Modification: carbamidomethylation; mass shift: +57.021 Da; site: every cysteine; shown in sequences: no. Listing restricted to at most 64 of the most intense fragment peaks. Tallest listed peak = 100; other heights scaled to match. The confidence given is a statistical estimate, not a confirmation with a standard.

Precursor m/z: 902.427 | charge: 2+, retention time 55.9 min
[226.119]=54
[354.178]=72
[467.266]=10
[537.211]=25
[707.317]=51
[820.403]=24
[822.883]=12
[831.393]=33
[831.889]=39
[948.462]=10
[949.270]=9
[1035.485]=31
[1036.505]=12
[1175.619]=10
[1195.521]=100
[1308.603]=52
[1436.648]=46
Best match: AAPQQICSQIGLCSRD
Confidence: firm
Not ruled out: none
Modifications: only the fixed ones
Chemical formula: C72H122N24O26S2
Bonds covered: 9 of 15
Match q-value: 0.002
Protein: Aspartic proteinase (LOC101258673, A0A3Q7HDP5)
Measured neutral mass: 1802.839 Da
Order taken from the database: P3-Q4, G11-L12, C13-D16
Annotation:
226.119,int PQ
354.178,int PQQ
467.266,int PQQI
537.211,y4
707.317,y6
820.403,y7
822.883,y14-NH3++
831.393,y14++
831.889,y14++ isotope
948.462,y8
1035.485,y9
1195.521,y10
1308.603,y11
1436.648,y12

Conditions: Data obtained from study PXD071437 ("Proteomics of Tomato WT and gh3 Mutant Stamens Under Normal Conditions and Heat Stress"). The sample is from Solanum lycopersicum. Experimental condition: strain: Micro-Tom; material: stamens from 10 mm floral buds. enzyme=trypsin. Data acquired on Q Exactive.